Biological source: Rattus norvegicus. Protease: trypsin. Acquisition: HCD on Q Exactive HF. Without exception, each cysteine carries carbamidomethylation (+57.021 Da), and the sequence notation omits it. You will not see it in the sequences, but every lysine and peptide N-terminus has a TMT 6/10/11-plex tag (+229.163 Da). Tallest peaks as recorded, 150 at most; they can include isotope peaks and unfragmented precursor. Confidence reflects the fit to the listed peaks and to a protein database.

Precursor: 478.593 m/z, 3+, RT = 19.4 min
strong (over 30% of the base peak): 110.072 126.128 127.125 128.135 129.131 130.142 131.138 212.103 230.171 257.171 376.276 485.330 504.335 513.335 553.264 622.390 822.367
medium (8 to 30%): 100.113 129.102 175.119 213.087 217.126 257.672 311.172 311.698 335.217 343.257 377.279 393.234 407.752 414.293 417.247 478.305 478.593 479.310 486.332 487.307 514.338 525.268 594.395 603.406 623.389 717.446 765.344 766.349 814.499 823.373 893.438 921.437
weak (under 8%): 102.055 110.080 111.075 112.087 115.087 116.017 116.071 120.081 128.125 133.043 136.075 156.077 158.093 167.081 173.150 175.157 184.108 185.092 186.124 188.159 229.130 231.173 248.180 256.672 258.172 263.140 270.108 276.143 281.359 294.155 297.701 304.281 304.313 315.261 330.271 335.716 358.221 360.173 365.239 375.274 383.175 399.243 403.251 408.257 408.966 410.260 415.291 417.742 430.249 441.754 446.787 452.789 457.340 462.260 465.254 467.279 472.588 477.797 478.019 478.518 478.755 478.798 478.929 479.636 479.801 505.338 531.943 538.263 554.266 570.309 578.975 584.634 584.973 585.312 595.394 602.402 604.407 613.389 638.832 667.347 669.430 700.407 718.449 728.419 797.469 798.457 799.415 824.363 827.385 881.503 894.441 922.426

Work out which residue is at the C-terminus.
Lysine (K).

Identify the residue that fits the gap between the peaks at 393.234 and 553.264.
It works out to 160.030, which fits cysteine (C) with carbamidomethylation (residue mass 160.031).

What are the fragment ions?
110.072 imm. H
111.075 imm. H 13C
126.128 reporter ion
127.125 reporter ion
128.125 reporter ion
128.135 reporter ion
129.131 reporter ion
130.142 reporter ion
131.138 reporter ion
133.043 imm. C(cam)
136.075 imm. Y
185.092 int PD-CO
213.087 int PD
230.171 whole tag
231.173 whole tag 13C
257.171 y2^2+
257.672 y2^2+ 13C
258.172 y2^2+ 13C2
270.108 int PDG
294.155 int GVH
335.217 y4^2+
335.716 y4^2+ 13C
365.239 a1
376.276 y1
377.279 y1 13C
393.234 b1
472.588 precursor-H2O^3+
478.593 precursor^3+
478.929 precursor^3+ 13C
513.335 y2
514.338 y2 13C
525.268 a2
553.264 b2
554.266 b2 13C
594.395 y3-H2O
595.394 y3-H2O 13C
669.430 y4
765.344 b4
766.349 b4 13C
822.367 b5
823.373 b5 13C
881.503 y6
893.438 a6
894.441 a6 13C
921.437 b6

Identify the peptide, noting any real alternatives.
* YCPDGVHK - 99%

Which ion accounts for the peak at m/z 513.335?
m/z 513.335 is y2: the last 2 residues (HK), charge 1+.

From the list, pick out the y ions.
y1, y2, y4 and y6.